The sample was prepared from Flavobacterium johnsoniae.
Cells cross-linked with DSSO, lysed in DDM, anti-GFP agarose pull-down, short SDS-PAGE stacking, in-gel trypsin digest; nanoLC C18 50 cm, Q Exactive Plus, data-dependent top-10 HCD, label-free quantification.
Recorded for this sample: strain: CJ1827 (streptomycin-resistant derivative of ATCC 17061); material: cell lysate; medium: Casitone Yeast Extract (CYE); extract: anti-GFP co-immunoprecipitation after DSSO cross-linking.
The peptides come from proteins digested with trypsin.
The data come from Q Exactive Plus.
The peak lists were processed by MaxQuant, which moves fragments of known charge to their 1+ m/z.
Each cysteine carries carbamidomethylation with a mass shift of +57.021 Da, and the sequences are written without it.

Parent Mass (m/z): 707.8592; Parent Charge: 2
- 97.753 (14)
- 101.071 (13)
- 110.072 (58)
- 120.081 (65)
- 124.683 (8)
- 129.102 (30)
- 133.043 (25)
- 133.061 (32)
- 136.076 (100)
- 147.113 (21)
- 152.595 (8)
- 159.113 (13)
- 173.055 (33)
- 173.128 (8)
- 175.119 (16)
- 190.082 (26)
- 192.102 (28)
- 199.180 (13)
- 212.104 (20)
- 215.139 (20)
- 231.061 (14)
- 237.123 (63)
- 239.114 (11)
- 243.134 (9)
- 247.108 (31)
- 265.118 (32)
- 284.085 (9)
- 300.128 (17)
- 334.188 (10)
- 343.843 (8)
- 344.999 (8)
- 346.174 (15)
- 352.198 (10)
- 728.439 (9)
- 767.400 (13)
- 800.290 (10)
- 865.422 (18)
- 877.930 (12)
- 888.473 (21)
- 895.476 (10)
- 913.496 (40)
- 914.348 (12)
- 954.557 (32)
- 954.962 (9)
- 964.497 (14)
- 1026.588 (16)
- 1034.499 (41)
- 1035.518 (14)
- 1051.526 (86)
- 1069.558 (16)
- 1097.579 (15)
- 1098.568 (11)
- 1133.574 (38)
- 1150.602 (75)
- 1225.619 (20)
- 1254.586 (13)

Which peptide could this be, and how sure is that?
YTVSVRPFFQGN
Assignment confidence: 99%

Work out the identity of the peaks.
Imm-Q at 101.071; Imm-F at 120.081; y1 at 133.061; Imm-Y at 136.076; y2-NH3 at 173.055; y2 at 190.082; a2 at 237.123; b2-H2O at 247.108; b2 at 265.118; y3-H2O at 300.128; b3-H2O at 346.174; y7 at 865.422; y8 at 964.497; y9-NH3 at 1034.499; y9 at 1051.526; b9 at 1097.579; y10-NH3 at 1133.574; y10 at 1150.602; b10 at 1225.619

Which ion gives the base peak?
For m/z 136.076, the assignment is Imm-Y: the immonium ion of tyrosine.

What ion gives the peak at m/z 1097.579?
m/z 1097.579 is assigned as b9, that is, the first 9 residues (YTVSVRPFF), charge 1+.

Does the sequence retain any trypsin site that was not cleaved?
The peptide contains none.